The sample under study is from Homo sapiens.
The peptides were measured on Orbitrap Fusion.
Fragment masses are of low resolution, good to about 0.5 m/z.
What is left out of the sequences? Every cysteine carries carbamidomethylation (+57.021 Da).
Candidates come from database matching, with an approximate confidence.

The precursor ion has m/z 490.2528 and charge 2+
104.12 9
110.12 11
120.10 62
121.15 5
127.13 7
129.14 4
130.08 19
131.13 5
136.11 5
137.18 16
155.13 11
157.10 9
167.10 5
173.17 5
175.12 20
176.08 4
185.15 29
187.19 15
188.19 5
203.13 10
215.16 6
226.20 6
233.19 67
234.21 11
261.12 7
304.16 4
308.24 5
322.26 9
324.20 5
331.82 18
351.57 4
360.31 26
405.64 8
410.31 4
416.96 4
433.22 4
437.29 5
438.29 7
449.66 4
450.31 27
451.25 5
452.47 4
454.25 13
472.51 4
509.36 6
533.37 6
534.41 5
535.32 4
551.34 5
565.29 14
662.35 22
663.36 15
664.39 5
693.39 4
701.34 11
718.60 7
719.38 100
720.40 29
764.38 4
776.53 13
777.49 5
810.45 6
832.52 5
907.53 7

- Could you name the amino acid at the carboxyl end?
  R = arginine.

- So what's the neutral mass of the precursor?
  It comes to 978.491 Da, via (m/z − 1.00728) × 2.

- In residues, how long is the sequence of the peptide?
  Residues: 8.

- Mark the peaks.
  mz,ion
185.15,y1
322.26,y2
450.31,y3
565.29,y4
662.35,y5
331.82,y5++
719.38,y6
360.31,y6++
832.52,y7
261.12,b2
167.10,y1-H2O
304.16,y2-H2O
433.22,y3-NH3
701.34,y6-H2O
233.19,a2
110.12,imm(H)
451.25,y3 13C
720.40,y6 13C

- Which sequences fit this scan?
    FIGPDQHR[Label:13C(6)15N(4)] | 99%

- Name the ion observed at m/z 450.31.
  The peak at m/z 450.31 is the ion y3, which here means the last 3 residues (QHR), charge 1+.

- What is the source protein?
  Small ribosomal subunit protein mS39 (PTCD3, Q96EY7), residues 447 to 454.

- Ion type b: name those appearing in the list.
  b2.